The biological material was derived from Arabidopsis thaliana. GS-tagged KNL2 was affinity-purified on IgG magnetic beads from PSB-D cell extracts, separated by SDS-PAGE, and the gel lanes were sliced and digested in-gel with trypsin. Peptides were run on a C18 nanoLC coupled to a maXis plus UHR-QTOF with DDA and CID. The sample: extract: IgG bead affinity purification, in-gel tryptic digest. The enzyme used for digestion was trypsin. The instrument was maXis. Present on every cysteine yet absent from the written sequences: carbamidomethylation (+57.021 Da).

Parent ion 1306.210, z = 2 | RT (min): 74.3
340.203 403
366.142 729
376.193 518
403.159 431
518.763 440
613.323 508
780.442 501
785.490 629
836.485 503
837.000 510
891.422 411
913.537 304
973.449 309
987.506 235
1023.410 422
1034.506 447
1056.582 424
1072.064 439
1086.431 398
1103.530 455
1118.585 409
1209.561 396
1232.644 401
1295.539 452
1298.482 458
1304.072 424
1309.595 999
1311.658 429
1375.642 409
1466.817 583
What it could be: {"LSPDTVQAINFAGLVGDGAPLIISSR": "60%"}
Peak annotations: 613.32: b6, 785.49: y7, 913.54: y9